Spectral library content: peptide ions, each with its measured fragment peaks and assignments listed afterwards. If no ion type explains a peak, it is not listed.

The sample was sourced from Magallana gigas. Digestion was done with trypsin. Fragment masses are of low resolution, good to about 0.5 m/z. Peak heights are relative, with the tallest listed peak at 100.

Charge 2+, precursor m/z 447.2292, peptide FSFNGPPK
1. 147.1 / 3 y1
2. 207.1 / 23 a2
3. 217.2 / 3 b2-H2O
4. 235.2 / 33 b2
5. 244.2 / 7 y2
6. 341.3 / 16 y3
7. 364.2 / 8 b3-H2O
8. 398.3 / 19 y4
9. 399.3 / 4 y4 iso1
10. 438.5 / 84 parent-H2O^2
11. 496.3 / 7 b4
12. 512.3 / 18 y5
13. 513.3 / 3 y5 iso1
14. 536.2 / 6 b5-NH3
15. 553.3 / 5 b5
16. 642.3 / 4 y6-NH3
17. 650.4 / 23 b6
18. 651.5 / 7 b6 iso1
19. 659.4 / 100 y6
20. 660.3 / 28 y6 iso1
21. 728.4 / 4 y7-H2O
22. 746.4 / 31 y7
Confidence in the match: high, 99%